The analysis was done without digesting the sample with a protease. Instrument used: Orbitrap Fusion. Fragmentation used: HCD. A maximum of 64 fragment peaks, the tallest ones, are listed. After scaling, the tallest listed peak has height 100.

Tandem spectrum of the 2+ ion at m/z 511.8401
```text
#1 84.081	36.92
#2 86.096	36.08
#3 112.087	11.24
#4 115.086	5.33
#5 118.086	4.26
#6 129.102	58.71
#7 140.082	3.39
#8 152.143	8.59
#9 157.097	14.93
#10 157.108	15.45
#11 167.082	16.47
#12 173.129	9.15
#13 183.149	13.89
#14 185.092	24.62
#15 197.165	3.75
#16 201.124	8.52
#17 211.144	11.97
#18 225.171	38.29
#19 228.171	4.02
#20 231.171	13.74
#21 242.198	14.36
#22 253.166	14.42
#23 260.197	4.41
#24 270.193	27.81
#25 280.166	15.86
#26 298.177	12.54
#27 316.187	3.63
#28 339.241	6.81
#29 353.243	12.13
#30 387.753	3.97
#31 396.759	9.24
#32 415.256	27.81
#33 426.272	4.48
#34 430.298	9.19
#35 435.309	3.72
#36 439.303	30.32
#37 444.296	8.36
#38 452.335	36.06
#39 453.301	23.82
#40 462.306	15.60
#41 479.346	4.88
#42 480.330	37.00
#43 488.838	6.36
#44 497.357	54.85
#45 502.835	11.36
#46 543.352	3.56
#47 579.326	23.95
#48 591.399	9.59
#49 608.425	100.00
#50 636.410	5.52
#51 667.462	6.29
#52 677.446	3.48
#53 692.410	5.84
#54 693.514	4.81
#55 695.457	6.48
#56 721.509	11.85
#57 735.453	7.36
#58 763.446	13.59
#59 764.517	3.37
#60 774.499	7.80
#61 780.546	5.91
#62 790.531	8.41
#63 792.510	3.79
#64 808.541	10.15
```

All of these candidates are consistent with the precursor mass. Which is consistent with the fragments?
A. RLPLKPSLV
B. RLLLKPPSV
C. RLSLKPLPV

The answer is A, RLPLKPSLV.

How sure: 0.99
Annotated peaks: 118.086 y1; 231.171 y2; 415.256 y4; 543.352 y5; 270.193 b2; 480.330 b4; 608.425 b5; 353.243 b6++; 792.510 b7; 396.759 b7++; 453.301 b8++; 253.166 b2-NH3; 591.399 b5-NH3; 774.499 b7-H2O; 387.753 b7-H2O++; 444.296 b8-H2O++; 242.198 a2; 452.335 a4; 764.517 a7; 502.835 p-H2O++; 280.166 internal PSL-H2O; 298.177 internal PSL; 339.241 internal PLK; 426.272 internal LKPS; 636.410 internal PLKPSL; 84.081 K-NH3 immonium; 86.096 L/I immonium; 112.087 R-NH3 immonium